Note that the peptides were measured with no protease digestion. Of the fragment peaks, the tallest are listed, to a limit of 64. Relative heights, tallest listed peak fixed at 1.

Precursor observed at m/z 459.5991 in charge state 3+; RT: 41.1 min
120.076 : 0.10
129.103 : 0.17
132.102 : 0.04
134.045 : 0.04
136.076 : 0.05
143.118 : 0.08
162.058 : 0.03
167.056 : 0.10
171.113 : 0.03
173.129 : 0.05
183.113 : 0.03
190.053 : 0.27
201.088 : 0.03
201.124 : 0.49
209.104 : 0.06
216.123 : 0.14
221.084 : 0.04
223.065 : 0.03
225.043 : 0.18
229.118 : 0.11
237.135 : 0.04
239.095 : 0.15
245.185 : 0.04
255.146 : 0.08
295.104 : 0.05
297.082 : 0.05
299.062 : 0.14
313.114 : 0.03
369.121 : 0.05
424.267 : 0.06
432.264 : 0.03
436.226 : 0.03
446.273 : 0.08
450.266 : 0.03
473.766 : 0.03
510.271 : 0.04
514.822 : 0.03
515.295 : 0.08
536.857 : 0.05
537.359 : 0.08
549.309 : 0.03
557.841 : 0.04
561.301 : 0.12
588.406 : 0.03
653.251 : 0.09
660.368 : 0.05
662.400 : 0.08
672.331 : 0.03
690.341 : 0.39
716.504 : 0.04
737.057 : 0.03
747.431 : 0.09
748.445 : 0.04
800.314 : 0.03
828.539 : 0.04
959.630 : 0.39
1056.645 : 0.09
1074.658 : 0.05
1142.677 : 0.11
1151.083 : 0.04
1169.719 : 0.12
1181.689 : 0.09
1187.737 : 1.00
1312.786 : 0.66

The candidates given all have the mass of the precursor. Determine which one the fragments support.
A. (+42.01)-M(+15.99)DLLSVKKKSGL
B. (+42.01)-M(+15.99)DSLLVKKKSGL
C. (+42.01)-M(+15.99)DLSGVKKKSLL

Answer C: (+42.01)-M(+15.99)DLSGVKKKSLL.

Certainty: 0.99
Labelled peaks: 132.102 y1, 245.185 y2, 588.406 y5, 716.504 y6, 959.630 y9, 536.857 y10++, 1187.737 y11, 190.053 b1, 1169.719 y11-H2O, 1181.689 b11-CH4SO, 162.058 a1